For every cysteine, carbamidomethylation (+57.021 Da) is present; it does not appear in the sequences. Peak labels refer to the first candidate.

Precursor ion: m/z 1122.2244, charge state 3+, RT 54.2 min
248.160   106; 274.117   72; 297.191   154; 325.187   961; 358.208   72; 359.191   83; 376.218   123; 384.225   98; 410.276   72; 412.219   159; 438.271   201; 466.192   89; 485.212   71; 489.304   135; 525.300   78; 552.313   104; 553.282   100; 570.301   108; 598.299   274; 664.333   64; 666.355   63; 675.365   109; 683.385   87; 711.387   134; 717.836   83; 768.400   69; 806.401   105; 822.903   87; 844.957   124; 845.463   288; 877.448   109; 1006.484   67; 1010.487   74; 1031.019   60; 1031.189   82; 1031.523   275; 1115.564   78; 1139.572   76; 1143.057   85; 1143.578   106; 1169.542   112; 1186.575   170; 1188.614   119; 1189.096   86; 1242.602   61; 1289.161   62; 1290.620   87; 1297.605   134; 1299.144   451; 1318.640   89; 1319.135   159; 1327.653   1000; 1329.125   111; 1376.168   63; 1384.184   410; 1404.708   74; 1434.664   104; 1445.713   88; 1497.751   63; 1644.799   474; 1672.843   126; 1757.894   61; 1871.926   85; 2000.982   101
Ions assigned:
- 248.160: y2
- 376.218: y3
- 489.304: y4
- 675.365: y6
- 806.401: y7
- 877.448: y8
- 1006.484: y9
- 1169.542: y10
- 1297.605: y11
- 1434.664: y12
- 717.836: y12++
- 1644.799: y14
- 822.903: y14++
- 1757.894: y15
- 1871.926: y16
- 2000.982: y17
- 1143.057: y21++
- 1186.575: y22++
- 1299.144: y24++
- 1327.653: y25++
- 1384.184: y26++
- 1497.751: y28++
- 1031.189: y29+++
- 274.117: b2
- 485.212: b4
- 598.299: b5
- 711.387: b6
- 768.400: b7
- 358.208: y3-H2O
- 359.191: y3-NH3
- 1290.620: y24-NH3++
- 1318.640: y25-H2O++
- 1319.135: y25-NH3++
- 570.301: a5
- 683.385: a6
- 325.187: int PNI
- 412.219: int SPNI
- 438.271: int PNII
- 1031.523: y29+++ isotope
Leading candidate: WSPNIIGPQSGGAVENLPLHQYEAMGEIQTK
Posterior probability: 99%
Also possible: none found
PTMs: none
Calculated monoisotopic mass: 3363.6558 Da
Precursor mass error: -1.3 ppm
Intensity explained: 75%
Bonds covered: 22 of 30
Precursor neutral mass: 3363.651 Da
Residues the ladder does not order: W1-S2, P8-Q9, G11-V14, P18-L19, G26-E27, T30-K31

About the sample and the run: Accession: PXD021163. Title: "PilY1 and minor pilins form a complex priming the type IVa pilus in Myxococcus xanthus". Species of origin: Myxococcus xanthus DK 1622. Experimental condition: strain: DK1622 derivative. Peptides were generated by digestion with trypsin. Instrument used: Q Exactive.